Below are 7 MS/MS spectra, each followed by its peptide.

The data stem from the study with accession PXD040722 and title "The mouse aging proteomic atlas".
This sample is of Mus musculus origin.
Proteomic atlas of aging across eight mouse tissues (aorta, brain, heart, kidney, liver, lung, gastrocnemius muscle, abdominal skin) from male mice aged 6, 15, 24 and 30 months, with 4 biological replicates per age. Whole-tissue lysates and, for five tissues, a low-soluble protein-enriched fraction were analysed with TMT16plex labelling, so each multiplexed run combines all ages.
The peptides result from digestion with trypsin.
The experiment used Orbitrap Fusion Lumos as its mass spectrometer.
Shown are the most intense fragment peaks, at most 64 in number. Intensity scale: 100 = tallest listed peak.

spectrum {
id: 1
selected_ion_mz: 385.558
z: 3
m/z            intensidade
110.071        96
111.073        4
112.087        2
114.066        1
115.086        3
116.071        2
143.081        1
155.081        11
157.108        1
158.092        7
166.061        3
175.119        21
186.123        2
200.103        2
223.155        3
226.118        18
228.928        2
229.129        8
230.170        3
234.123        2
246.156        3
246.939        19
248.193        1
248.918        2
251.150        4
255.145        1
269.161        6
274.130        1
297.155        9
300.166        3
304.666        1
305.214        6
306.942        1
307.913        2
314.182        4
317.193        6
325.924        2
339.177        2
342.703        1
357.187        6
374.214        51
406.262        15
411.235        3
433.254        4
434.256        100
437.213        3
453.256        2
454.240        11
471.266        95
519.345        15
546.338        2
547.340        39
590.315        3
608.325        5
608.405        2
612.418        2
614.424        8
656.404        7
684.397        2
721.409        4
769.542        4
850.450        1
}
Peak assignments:
175.119	y1 +R
246.156	y2 +A
317.193	y3 +A
374.214	y4 +G
471.266	y5 +P
608.325	y6 +H
304.666	y6 2+
721.409	y7 +L
434.256	b1 +(+304.21)-E
547.340	b2 +L
684.397	b3 +H
342.703	b3 2+
157.108	y1-H2O
158.092	y1-NH3
229.129	y2-NH3
300.166	y3-NH3
357.187	y4-NH3
454.240	y5-NH3
406.262	a1
519.345	a2
656.404	a3
115.086	internal-AA-CO
143.081	internal-AA
155.081	internal-PG
200.103	internal-GAA
223.155	internal-LH-CO
226.118	internal-PGA
251.150	internal-LH
297.155	internal-PGAA
110.071	imm. H
112.087	imm. R-NH3
305.214	whole tag
111.073	imm. H isotope
Suggested sequence: (+304.21)-ELHPGAAR [confident, 99%]
Intensity explained: 86%; Measured neutral mass: 1153.652 Da

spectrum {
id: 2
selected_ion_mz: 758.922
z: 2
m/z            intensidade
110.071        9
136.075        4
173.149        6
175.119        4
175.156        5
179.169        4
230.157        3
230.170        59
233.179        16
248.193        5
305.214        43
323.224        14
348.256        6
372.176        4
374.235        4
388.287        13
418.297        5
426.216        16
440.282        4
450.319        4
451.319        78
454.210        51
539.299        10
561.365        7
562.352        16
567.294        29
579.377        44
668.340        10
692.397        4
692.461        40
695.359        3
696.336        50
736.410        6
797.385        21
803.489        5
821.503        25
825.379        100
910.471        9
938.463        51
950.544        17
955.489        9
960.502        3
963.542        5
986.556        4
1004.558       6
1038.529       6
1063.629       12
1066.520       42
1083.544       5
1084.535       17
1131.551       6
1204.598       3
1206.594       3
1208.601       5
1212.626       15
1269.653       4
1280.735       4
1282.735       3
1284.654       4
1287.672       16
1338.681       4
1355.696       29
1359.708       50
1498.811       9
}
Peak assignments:
451.319	y1 +K[+304.2071]
579.377	y2 +Q
692.461	y3 +L
821.503	y4 +E
950.544	y5 +E
1063.629	y6 +L
454.210	b1 +[+304.2071]-C[+45.9877]
567.294	b2 +L
696.336	b3 +E
825.379	b4 +E
938.463	b5 +L
1066.520	b6 +Q
561.365	y2-H2O
562.352	y2-NH3
803.489	y4-H2O
426.216	a1
539.299	a2
668.340	a3
797.385	a4
910.471	a5
1038.529	a6
372.176	internal-LEE
305.214	whole tag
Suggested sequence: [+304.2071]-C[+45.9877]LEELQK[+304.2071] [probable, 90%]
Measured neutral mass: 1515.829 Da

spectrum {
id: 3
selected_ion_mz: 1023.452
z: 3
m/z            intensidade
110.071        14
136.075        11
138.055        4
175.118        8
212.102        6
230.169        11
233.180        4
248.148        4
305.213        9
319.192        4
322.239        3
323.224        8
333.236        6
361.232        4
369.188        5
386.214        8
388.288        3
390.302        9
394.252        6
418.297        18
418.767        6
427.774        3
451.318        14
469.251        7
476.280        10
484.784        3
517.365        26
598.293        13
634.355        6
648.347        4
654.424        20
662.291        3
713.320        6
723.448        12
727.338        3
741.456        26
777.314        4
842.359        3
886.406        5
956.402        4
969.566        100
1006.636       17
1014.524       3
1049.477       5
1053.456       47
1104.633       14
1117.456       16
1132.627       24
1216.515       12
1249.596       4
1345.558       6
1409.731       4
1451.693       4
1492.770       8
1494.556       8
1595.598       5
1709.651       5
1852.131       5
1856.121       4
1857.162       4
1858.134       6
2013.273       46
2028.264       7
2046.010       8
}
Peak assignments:
175.118	y1 +R
386.214	y3 +PN
662.291	y5 +EM[+15.9949]
777.314	y6 +D
1117.456	y9 +PNE
418.297	b1 +[+304.2071]-I
517.365	b2 +V
654.424	b3 +H
741.456	b4 +S
427.774	b5 2+ +L
969.566	b6 +D
1132.627	b7 +Y
648.347	b8 2+ +Y
1409.731	b9 +N
369.188	y3-NH3
469.251	y4-CH4SO
598.293	y5-CH4SO
713.320	y6-CH4SO
842.359	y7-CH4SO
956.402	y8-CH4SO
1053.456	y9-CH4SO
1216.515	y10-CH4SO
1345.558	y11-CH4SO
1494.556	y12-CH4SO
1595.598	y13-CH4SO
1709.651	y14-CH4SO
723.448	b4-H2O
418.767	b5-H2O 2+
476.280	b6-H2O 2+
1492.770	b10-H2O
886.406	b12-NH3 2+
390.302	a1
1104.633	a7
212.102	internal-PN
110.071	imm. H
136.075	imm. Y
305.213	whole tag
Suggested sequence: [+304.2071]-IVHSLDYYNTC[+45.9877]EYPNEDEM[+15.9949]PNR [probable, 90%]
Measured neutral mass: 3067.334 Da

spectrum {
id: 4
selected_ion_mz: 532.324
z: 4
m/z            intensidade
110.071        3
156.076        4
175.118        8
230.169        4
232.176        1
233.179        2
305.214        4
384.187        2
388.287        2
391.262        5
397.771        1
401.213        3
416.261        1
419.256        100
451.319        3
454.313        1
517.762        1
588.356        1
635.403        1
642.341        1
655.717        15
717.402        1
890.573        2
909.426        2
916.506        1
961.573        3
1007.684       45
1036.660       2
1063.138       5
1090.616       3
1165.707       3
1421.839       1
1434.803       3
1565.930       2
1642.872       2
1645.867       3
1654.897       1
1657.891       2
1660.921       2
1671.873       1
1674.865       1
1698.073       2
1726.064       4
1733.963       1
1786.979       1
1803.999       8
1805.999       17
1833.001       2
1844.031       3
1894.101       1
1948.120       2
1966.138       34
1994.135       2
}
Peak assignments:
175.118	y1 +R
401.213	y3 +PE
961.573	y5 +QK(+304.21)
1090.616	y6 +E
397.771	b2 2+ +(+304.21)-GK(+304.21)
454.313	b3 2+ +L
1036.660	b4 +E
1165.707	b5 +E
1726.064	b7 +QK(+304.21)
384.187	y3-NH3
1698.073	a7
305.214	whole tag
Suggested sequence: (+304.21)-GK(+304.21)LEEQK(+304.21)PER [probable, 90%]
Intensity explained: 11%; Measured neutral mass: 2125.267 Da

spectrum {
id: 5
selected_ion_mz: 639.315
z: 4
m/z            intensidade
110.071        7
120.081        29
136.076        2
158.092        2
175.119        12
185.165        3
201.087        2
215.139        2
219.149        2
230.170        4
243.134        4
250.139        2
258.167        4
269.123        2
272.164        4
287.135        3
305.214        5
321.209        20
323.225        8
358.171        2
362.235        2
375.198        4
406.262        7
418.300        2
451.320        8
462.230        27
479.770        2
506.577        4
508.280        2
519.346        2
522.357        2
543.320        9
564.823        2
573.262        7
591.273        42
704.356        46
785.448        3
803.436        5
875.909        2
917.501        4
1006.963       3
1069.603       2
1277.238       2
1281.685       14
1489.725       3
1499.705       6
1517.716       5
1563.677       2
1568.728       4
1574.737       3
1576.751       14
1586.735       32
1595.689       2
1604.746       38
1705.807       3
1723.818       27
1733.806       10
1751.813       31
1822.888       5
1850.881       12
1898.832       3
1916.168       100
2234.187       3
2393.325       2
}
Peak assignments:
175.119	y1 +R
375.198	y3 +AE
462.230	y4 +S
591.273	y5 +E
704.356	y6 +I
1898.832	y16
406.262	b1 +[+304.2071]-T
543.320	b2 +H
272.164	b2 2+
785.448	b4 +IE
1069.603	b6 +QR
1281.685	b8 +PD
1517.716	b10 +C[+45.9877]S
506.577	b10 3+
1604.746	b11 +S
1751.813	b12 +F
1850.881	b13 +V
158.092	y1-NH3
287.135	y2-NH3
358.171	y3-NH3
573.262	y5-H2O
1499.705	b10-H2O
1586.735	b11-H2O
1733.806	b12-H2O
1489.725	a10
1576.751	a11
1723.818	a12
1822.888	a13
201.087	internal-AE
215.139	internal-IE-CO
243.134	internal-IE
110.071	imm. H
120.081	imm. F
305.214	whole tag
Suggested sequence: [+304.2071]-THIEQRPDC[+45.9877]SSFVIESAER [probable, 90%]
Measured neutral mass: 2553.231 Da

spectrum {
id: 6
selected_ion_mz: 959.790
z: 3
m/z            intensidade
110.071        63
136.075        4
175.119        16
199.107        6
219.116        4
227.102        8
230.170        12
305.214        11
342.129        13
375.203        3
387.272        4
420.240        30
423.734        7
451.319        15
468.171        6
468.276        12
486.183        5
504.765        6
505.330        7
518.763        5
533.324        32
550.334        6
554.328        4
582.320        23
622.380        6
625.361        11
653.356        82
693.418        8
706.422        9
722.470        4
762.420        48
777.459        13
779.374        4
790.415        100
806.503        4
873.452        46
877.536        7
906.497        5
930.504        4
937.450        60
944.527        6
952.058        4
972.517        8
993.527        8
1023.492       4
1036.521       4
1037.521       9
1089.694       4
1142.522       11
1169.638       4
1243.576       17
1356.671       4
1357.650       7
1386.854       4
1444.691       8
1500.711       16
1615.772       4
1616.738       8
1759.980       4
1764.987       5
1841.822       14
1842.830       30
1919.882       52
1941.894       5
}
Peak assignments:
175.119	y1 +R
387.272	y3 +VL
550.334	y4 +Y
706.422	y6 +GV
777.459	y7 +A
906.497	y8 +E
993.527	y9 +S
1142.522	y10 +C[+45.9877]
1243.576	y11 +T
1356.671	y12 +L
1500.711	y14 +GS
1841.822	y17 +PED
468.276	b1 +[+304.2071]-Y
582.320	b2 +N
653.356	b3 +A
790.415	b4 +H
937.450	b5 +M[+15.9949]
1036.521	b6 +V
518.763	b6 2+
873.452	b5-CH4SO
972.517	b6-CH4SO
554.328	a2
625.361	a3
762.420	a4
199.107	internal-PE-CO
227.102	internal-PE
342.129	internal-PED
486.183	internal-PEDGS
110.071	imm. H
136.075	imm. Y
305.214	whole tag
1842.830	y17 isotope
Suggested sequence: [+304.2071]-YNAHM[+15.9949]VPEDGSLTC[+45.9877]SEAGVYVLR [probable, 90%]
Measured neutral mass: 2876.348 Da

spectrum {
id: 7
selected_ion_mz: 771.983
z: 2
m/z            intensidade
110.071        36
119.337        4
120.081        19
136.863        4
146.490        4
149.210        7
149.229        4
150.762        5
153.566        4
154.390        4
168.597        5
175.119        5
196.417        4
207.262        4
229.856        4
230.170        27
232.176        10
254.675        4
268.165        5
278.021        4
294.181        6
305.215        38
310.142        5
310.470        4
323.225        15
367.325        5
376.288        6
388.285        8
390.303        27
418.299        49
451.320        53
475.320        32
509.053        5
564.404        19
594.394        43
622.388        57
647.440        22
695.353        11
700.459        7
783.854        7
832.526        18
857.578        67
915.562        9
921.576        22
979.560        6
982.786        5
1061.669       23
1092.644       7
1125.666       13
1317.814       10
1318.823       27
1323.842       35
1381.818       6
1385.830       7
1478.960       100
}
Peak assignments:
451.320	y1 +K(+304.21)
564.404	y2 +I
921.576	y5 +PLM(+15.99)
1125.666	y7 +GF
418.299	b1 +(+304.21)-I
475.320	b2 +G
622.388	b3 +F
832.526	b5 +PL
979.560	b6 +M(+15.99)
1092.644	b7 +I
647.440	y3-CH4SO
857.578	y5-CH4SO
1061.669	y7-CH4SO
915.562	b6-CH4SO
390.303	a1
594.394	a3
120.081	imm. F
305.215	whole tag
Suggested sequence: (+304.21)-IGFPLM(+15.99)IK(+304.21) [confident, 99%]
Intensity explained: 56%; Measured neutral mass: 1541.951 Da